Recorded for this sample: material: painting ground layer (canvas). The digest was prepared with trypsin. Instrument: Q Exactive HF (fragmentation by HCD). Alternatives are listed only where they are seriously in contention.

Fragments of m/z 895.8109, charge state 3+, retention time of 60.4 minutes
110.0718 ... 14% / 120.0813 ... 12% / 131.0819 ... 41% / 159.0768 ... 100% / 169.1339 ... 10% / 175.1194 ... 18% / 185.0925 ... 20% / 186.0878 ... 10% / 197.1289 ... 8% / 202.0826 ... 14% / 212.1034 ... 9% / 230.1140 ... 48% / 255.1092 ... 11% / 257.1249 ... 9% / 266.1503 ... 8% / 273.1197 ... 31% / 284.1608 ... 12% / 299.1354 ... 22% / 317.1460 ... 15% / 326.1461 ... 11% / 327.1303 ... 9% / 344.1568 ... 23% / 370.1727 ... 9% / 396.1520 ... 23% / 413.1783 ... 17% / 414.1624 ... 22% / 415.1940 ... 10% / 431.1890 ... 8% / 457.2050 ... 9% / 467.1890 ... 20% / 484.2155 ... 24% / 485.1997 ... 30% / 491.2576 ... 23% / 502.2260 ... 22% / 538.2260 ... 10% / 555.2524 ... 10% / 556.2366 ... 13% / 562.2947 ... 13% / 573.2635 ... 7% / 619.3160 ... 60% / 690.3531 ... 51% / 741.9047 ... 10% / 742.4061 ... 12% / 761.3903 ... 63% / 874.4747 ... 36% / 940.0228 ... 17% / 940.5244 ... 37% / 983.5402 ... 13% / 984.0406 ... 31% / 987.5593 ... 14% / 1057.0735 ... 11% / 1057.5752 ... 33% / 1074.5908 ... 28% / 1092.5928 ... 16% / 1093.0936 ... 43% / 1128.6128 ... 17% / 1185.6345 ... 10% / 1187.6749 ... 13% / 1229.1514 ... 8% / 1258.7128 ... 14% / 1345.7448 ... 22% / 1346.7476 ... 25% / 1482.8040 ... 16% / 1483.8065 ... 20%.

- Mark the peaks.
  175.1194: y_1; 491.2576: y_5; 562.2947: y_6; 619.3160: y_7; 690.3531: y_8; 761.3903: y_9; 874.4747: y_10; 987.5593: y_11; 1074.5908: y_12; 1187.6749: y_13; 1258.7128: y_14; 1345.7448: y_15; 1482.8040: y_16; 741.9047: y_16++; 940.0228: y_20++; 983.5402: y_21++; 1057.0735: y_22++; 1092.5928: y_23++; 159.0768: b_2; 230.1140: b_3; 317.1460: b_4; 431.1890: b_5; 502.2260: b_6; 573.2635: b_7; 212.1034: b_3-H2O; 299.1354: b_4-H2O; 413.1783: b_5-H2O; 414.1624: b_5-NH3; 484.2155: b_6-H2O; 485.1997: b_6-NH3; 555.2524: b_7-H2O; 556.2366: b_7-NH3; 131.0819: a_2; 169.1339: int(PV-CO); 185.0925: int(SP); 186.0878: int(NA); 197.1289: int(PV); 202.0826: int(SN); 255.1092: int(ASN-H2O); 257.1249: int(NAA); 266.1503: int(SPV-H2O); 273.1197: int(ASN); 284.1608: int(SPV); 344.1568: int(AASN); 110.0718: imm(H); 120.0813: imm(F); 742.4061: y_16++ isotope; 940.5244: y_20++ isotope; 1346.7476: y_15 isotope; 1483.8065: y_16 isotope

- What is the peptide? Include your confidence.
  SAASNAAFSPVSLHSALSLLAAGAGSATR
Confidence: firm
Other candidates: none

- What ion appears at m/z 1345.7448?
  mz=1345.7448; ion=y_15; description=the last 15 residues (SALSLLAAGAGSATR), charge 1+

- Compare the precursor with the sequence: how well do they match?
  Error in ppm: +8.4 (calculated m/z 895.8033).

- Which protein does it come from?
  Serpin-Z1B (P93693, Triticum aestivum), residues 33 to 61; it is shared, with other genes numbering 3.